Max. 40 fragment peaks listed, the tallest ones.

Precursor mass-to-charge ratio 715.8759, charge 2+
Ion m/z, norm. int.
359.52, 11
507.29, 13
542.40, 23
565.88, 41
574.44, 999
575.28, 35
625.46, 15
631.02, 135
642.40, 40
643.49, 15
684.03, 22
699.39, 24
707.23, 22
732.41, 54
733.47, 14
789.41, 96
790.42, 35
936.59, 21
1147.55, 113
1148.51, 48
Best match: GLLPNFGPGAM[Oxidation]NVK
Conf.: medium
Lower-ranked matches: GLLPNFGP[Oxidation]GAMNVK (very low)
The doubt is over which residue is modified.
Marked peaks, assuming the first: 574.44 -> y11(2+); 631.02 -> y12(2+); 1147.55 -> y11; 789.41 -> y8; 732.41 -> y7; 1148.51 -> y11 isotope; 642.40 -> b6; 790.42 -> y8 isotope; 699.39 -> b7; 936.59 -> y9; 643.49 -> b6 isotope; 625.46 -> b6-NH3; 733.47 -> y7 isotope; 507.29 -> y4

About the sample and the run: The material is from Synechocystis sp. PCC 6803. enzyme=trypsin. What were the spectra measured on? LTQ Orbitrap Velos. Expect fragment mass errors of up to 0.5 m/z.